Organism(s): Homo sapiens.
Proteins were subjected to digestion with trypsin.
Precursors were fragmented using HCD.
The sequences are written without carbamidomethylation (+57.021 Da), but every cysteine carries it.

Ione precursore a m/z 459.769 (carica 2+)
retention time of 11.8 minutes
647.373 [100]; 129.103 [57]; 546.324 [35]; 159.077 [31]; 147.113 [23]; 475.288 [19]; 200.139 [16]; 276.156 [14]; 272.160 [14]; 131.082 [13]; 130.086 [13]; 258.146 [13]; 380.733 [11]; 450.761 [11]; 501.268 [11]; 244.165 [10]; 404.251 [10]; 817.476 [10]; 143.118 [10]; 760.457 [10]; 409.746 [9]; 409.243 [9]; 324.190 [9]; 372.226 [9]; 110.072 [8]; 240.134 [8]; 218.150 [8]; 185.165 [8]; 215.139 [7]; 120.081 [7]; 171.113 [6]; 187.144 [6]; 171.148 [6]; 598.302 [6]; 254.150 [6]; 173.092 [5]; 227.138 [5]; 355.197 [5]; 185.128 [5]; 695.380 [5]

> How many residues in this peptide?
It has 9 residues.

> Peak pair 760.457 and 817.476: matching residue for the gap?
The difference is 57.019, which corresponds to glycine (G), residue mass 57.021.

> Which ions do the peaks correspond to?
y1 +K at 147.113, y2 +E at 276.156, y3 +K at 404.251, y4 +A at 475.288, y5 +A at 546.324, y6 +T at 647.373, y6++ at 324.190, y7 +I at 760.457, y7++ at 380.733, y8 +G at 817.476, y8++ at 409.243, b2 +TG at 159.077, b3 +I at 272.160, y1-H2O at 129.103, y1-NH3 at 130.086, y2-H2O at 258.146, b3-H2O at 254.150, b4-H2O at 355.197, a2 at 131.082, a3 at 244.165, parent-H2O++ at 450.761, GI-CO internal at 143.118, GI internal at 171.113, TA internal at 173.092, IT-CO internal at 187.144, AK internal at 200.139, IT internal at 215.139, TAAK internal at 372.226, y8++ 13C at 409.746

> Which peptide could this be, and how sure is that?
TGITAAKEK
Estimated confidence: high, 99%

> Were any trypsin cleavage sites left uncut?
1 in total, after K7.

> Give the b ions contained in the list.
b2 and b3.

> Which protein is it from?
Carnitine O-palmitoyltransferase 2, mitochondrial (CPT2, P23786), residues 425 to 433.

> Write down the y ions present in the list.
y1, y2, y3, y4, y5, y6, y7 and y8.